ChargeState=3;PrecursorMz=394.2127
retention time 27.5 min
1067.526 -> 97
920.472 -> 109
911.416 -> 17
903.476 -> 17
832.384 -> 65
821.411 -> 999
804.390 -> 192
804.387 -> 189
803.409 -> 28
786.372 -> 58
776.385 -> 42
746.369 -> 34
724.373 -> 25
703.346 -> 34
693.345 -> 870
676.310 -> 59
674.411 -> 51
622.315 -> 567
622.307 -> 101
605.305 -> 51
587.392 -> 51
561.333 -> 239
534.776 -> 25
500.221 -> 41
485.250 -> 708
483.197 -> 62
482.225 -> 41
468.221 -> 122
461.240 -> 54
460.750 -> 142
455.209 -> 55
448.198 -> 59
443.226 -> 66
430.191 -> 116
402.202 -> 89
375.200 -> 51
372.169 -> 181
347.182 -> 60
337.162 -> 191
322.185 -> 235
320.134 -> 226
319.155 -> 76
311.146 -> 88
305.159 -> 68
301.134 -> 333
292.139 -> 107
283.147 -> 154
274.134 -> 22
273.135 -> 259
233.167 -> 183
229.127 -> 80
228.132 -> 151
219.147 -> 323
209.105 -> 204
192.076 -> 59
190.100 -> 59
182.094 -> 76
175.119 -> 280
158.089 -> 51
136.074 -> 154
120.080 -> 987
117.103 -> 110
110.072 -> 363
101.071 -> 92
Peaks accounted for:
y1 +R: 175.12
y2 +F: 322.19
y3 +Y: 485.25
y4 +H: 622.31
y5 +A: 693.35
y5^2: 347.18
y6 +Q: 821.41
y7 +V: 920.47
y8 +F: 1067.53
y1-NH3: 158.09
y2-NH3: 305.16
y3-NH3: 468.22
y5-NH3: 676.31
y6-NH3: 804.39
a2: 233.17
internal VQ: 228.13
internal QAH: 337.16
internal AHY: 372.17
internal FVQ: 375.20
internal HYF: 448.20
internal QAHY: 500.22
Q immonium: 101.07
H immonium: 110.07
F immonium: 120.08
Y immonium: 136.07
Interpretation: IFVQAHYFR
Confidence in the match: 99%
Modifications: none
Elemental formula: C58H81N15O12
Mass error: -2.2 ppm
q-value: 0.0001
Source protein: F-actin-capping protein subunit alpha (CAPZA3, G1T7V9)
Location: 189-197
Organism: Oryctolagus cuniculus
Precursor neutral mass: 1179.616 Da
Order not fixed by the main ion series: none

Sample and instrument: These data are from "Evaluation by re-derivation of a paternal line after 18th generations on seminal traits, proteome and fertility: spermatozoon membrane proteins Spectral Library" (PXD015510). Source organism: Oryctolagus cuniculus cuniculus. The study asks whether 18 generations of selection for daily growth in a paternal rabbit line changed seminal traits, seminal plasma and sperm proteome, and fertility, comparing two groups re-derived from vitrified embryos. This dataset is the spectral library for spermatozoon membrane proteins, built from a pool of all membrane samples. The sample: strain: paternal line R; material: spermatozoa. The proteins were cleaved with trypsin. Spectra were acquired on TripleTOF 5600.